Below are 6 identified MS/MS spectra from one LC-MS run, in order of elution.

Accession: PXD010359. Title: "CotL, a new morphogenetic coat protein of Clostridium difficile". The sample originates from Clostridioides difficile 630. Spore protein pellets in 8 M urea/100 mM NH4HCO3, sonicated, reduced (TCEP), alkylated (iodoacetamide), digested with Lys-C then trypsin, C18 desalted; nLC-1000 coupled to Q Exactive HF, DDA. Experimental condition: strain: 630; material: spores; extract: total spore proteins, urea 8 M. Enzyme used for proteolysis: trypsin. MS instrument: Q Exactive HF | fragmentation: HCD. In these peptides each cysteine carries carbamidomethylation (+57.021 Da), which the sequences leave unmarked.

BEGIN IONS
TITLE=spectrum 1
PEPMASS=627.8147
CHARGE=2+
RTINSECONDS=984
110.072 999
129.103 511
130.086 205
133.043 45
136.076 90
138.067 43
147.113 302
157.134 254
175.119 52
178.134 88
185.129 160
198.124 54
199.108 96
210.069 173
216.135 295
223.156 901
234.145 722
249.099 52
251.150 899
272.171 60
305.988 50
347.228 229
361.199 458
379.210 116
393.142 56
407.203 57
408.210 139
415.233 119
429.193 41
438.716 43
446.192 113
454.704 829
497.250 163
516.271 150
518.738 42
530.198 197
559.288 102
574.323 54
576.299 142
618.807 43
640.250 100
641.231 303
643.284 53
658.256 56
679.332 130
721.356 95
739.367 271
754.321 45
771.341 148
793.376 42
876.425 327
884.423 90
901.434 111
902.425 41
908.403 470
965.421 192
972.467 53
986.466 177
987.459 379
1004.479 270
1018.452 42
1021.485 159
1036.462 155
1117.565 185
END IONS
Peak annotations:
147.113	y1 +K
234.145	y2 +S
347.228	y3 +I
576.299	y5 +ND
739.367	y6 +Y
876.425	y7 +H
438.716	y7^2
1004.479	y8 +Q
1117.565	y9 +L
559.288	y9^2
251.150	b2 +HL
379.210	b3 +Q
516.271	b4 +H
679.332	b5 +Y
793.376	b6 +N
908.403	b7 +D
454.704	b7^2
1021.485	b8 +I
129.103	y1-H2O
130.086	y1-NH3
216.135	y2-H2O
721.356	y6-H2O
986.466	y8-H2O
987.459	y8-NH3
361.199	b3-H2O
446.192	b7-NH3^2
223.156	a2
618.807	p-H2O^2
393.142	YND internal
530.198	HYND internal
110.072	H immonium
136.076	Y immonium
Plausible peptides: {"HLQHYNDISK": "confident"}

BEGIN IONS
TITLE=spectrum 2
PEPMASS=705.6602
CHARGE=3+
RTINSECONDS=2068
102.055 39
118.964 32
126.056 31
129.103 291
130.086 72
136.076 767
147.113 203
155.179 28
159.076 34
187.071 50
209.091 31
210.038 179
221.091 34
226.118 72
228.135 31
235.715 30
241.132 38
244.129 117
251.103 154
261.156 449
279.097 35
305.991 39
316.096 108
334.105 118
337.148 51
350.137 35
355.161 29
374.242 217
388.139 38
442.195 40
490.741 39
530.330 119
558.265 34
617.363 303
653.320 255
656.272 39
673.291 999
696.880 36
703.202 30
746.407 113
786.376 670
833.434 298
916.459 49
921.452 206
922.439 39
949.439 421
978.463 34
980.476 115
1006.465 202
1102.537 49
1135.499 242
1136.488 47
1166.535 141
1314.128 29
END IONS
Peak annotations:
147.113	y1 +K
261.156	y2 +N
374.242	y3 +I
530.330	y5 +GV
617.363	y6 +S
746.407	y7 +E
833.434	y8 +S
980.476	y9 +M[+15.9949]
490.741	y9^2
1166.535	y11 +GE
558.265	b5
673.291	b6 +D
337.148	b6^2
786.376	b7 +L
949.439	b8 +Y
1006.465	b9 +G
1135.499	b10 +E
129.103	y1-H2O
130.086	y1-NH3
244.129	y2-NH3
1102.537	y11-CH4SO
241.132	b2-NH3
656.272	b6-NH3
978.463	a9
159.076	EG-CO internal
187.071	EG internal
221.091	YG internal
228.135	IN internal
316.096	GEM[+15.9949]-H2O internal
334.105	GEM[+15.9949] internal
350.137	YGE internal
102.055	E immonium
136.076	Y immonium
Plausible peptides: {"TREGNDLYGEM[+15.9949]SESGVINK": "confident"}

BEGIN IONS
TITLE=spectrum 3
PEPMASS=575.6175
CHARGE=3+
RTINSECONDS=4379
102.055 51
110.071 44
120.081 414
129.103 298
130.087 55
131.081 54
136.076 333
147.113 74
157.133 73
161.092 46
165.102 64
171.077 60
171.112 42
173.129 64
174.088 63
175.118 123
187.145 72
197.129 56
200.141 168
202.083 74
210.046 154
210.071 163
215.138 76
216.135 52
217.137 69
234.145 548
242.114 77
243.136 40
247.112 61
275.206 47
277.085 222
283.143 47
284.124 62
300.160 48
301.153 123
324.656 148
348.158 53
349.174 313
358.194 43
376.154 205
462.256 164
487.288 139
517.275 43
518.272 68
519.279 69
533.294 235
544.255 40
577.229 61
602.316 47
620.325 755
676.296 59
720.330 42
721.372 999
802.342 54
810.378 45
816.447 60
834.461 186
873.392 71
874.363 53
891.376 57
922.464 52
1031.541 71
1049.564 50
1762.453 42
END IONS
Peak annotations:
147.113	y1 +K
234.145	y2 +S
349.174	y3 +D
462.256	y4 +L
533.294	y5 +A
620.325	y6 +S
721.372	y7 +T
834.461	y8 +L
202.083	b2 +NS
301.153	b3 +V
577.229	b5 +M[+15.9949]E
676.296	b6 +V
129.103	y1-H2O
130.087	y1-NH3
216.135	y2-H2O
602.316	y6-H2O
816.447	y8-H2O
1031.541	y11-H2O
283.143	b3-H2O
284.124	b3-NH3
802.342	b8-H2O
874.363	b9-NH3
174.088	a2
187.145	LT-CO internal
197.129	LT-H2O internal
215.138	LT internal
247.112	VM[+15.9949] internal
277.085	M[+15.9949]E internal
376.154	VM[+15.9949]E internal
102.055	E immonium
Plausible peptides: {"NSVM[+15.9949]EVGSALTSALDSK": "confident"}

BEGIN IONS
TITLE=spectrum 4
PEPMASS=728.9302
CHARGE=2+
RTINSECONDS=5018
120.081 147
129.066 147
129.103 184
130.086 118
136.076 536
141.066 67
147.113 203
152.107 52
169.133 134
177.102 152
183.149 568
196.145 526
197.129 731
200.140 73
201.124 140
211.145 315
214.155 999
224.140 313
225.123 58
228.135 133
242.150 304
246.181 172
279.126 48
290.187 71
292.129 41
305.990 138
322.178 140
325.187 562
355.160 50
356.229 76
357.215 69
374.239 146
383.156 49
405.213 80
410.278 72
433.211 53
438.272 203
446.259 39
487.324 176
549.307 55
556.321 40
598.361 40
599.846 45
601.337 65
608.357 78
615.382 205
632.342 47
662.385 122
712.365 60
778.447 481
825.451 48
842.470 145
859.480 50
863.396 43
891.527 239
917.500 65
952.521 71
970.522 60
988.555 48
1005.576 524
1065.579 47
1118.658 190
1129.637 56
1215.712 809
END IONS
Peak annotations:
147.113	y1 +K
246.181	y2 +V
374.239	y3 +Q
487.324	y4 +I
615.382	y5 +Q
778.447	y6 +Y
891.527	y7 +L
1005.576	y8 +N
1118.658	y9 +L
1215.712	y10 +P
608.357	y10^2
242.150	b2 +QL
842.470	b7
129.103	y1-H2O
130.086	y1-NH3
356.229	y3-H2O
357.215	y3-NH3
598.361	y5-NH3
988.555	y8-NH3
599.846	y10-NH3^2
224.140	b2-H2O
225.123	b2-NH3
322.178	b3-NH3
549.307	b5-NH3
662.385	b6-NH3
825.451	b7-NH3
952.521	b8-H2O
214.155	a2
183.149	LP-CO internal
200.140	LN-CO internal
211.145	LP internal
228.135	LN internal
292.129	YQ internal
325.187	PLN internal
405.213	LYQ internal
438.272	LPLN internal
601.337	PLNLY internal
136.076	Y immonium
Plausible peptides: {"QLPLNLYQIQVK": "confident"}

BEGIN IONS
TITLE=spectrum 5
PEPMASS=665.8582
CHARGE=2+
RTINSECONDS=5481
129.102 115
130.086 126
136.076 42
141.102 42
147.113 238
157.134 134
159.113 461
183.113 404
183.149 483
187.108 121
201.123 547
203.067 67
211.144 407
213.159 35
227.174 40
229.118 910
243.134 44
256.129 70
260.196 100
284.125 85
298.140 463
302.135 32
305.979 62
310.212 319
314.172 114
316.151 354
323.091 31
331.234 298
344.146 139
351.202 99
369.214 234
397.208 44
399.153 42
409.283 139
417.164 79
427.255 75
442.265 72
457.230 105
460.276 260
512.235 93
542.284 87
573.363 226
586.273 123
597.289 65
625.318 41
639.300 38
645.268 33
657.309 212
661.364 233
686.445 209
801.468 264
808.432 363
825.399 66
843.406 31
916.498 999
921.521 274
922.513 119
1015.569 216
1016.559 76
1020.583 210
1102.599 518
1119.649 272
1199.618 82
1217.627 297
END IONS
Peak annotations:
147.113	y1 +K
260.196	y2 +I
331.234	y3 +A
460.276	y4 +E
573.363	y5 +L
686.445	y6 +L
801.468	y7 +D
916.498	y8 +D
1015.569	y9 +V
1102.599	y10 +S
1217.627	y11 +D
229.118	b2 +LD
316.151	b3 +S
645.268	b6 +VDD
129.102	y1-H2O
130.086	y1-NH3
442.265	y4-H2O
1199.618	y11-H2O
298.140	b3-H2O
397.208	b4-H2O
512.235	b5-H2O
201.123	a2
159.113	SV-CO internal
187.108	SV internal
203.067	DS internal
227.174	LL internal
243.134	LE internal
284.125	DSV-H2O internal
302.135	DSV internal
314.172	LEA internal
344.146	DDL internal
417.164	DSVD internal
427.255	LLEA internal
457.230	DDLL internal
Plausible peptides: {"LDSVDDLLEAIK": "confident"}

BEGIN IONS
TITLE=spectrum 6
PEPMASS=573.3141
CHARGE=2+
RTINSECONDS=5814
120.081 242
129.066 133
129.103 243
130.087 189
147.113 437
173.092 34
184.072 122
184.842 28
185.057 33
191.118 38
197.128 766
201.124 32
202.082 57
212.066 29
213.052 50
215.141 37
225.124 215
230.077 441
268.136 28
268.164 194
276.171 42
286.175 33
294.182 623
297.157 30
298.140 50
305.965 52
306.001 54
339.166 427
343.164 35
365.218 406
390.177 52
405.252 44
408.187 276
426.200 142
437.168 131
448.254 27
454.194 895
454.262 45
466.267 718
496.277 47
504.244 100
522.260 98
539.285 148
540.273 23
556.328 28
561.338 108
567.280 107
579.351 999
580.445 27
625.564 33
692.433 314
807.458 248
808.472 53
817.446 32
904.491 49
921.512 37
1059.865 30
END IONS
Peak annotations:
147.113	y1 +K
294.182	y2 +F
365.218	y3 +A
466.267	y4 +T
579.351	y5 +L
692.433	y6 +I
807.458	y7 +D
921.512	y8 +N
225.124	b2 +[-17.0265]-QI
339.166	b3 +N
454.194	b4 +D
567.280	b5 +I
129.103	y1-H2O
130.087	y1-NH3
276.171	y2-H2O
448.254	y4-H2O
561.338	y5-H2O
437.168	b4-NH3
197.128	a2
426.200	a4
539.285	a5
173.092	TA internal
202.082	ND-CO internal
215.141	LT internal
230.077	ND internal
268.164	LTA-H2O internal
286.175	LTA internal
343.164	IND internal
120.081	F immonium
Plausible peptides: {"[-17.0265]-QINDILTAFK": "confident"}